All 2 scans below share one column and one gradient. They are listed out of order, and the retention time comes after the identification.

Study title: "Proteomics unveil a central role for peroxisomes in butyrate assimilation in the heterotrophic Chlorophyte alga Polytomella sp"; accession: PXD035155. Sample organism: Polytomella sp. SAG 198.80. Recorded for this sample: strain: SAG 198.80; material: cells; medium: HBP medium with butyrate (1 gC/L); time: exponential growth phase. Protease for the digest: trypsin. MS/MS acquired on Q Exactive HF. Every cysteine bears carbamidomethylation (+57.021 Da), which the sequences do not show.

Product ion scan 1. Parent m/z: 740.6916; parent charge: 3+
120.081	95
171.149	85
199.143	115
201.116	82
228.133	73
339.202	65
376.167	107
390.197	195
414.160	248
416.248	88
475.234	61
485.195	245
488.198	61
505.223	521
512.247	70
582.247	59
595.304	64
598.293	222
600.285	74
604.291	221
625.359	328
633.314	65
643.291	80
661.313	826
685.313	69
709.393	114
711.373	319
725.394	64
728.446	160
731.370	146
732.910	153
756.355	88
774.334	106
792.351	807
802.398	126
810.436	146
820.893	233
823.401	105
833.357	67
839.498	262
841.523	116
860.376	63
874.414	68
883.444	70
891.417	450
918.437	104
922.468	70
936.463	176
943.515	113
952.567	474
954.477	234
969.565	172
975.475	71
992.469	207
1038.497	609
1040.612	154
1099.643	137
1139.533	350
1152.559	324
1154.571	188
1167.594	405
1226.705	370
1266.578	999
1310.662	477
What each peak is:
y3 +NEK: 390.197
y4 +N[+0.9840]: 505.223
y5 +V: 604.291
y6 +G: 661.313
y7 +M: 792.351
y8 +V: 891.417
y11 +PMF: 1266.578
b2 +VV: 199.143
b9: 883.444
b10 +A: 954.477
y4-NH3: 488.198
y7-H2O: 774.334
a2: 171.149
int PMF: 376.167
int PSND: 414.160
int PMFV: 475.234
int PSNDA: 485.195
int PSNDAP: 582.247
immonium F: 120.081
Leading candidate: VVISAPSNDAPMFVMGVN[+0.9840]NEK
Chance of being right: 95%
Could also be: none
RT: 42.8 min

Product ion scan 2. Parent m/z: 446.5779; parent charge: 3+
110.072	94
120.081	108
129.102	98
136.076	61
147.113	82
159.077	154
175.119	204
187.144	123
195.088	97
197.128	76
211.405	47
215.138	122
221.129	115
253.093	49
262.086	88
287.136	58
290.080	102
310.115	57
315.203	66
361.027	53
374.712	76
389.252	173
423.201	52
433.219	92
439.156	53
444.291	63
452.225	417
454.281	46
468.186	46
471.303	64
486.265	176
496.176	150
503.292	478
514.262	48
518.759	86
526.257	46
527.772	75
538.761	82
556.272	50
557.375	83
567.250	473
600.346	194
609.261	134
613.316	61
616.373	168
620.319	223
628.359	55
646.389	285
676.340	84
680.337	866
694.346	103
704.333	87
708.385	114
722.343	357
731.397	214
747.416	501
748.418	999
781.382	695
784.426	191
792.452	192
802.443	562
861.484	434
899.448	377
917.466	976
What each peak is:
y1 +R: 175.119
y3 +TL: 389.252
y4 +N: 503.292
y5 +I: 616.373
y7 +GE: 802.443
y8 +N[+0.9840]: 917.466
y9^2 +H: 527.772
y10^2 +G: 556.272
b7: 722.343
y4-NH3: 486.265
y7-H2O: 784.426
y8-H2O: 899.448
y9-H2O^2: 518.759
b7-H2O: 704.333
a7: 694.346
int GHN[+0.9840]: 310.115
int LGHN[+0.9840]: 423.201
int HN[+0.9840]GE: 439.156
immonium H: 110.072
Leading candidate: LLGHN[+0.9840]GEINTLR
Chance of being right: 99%
Could also be: none
RT: 16.2 min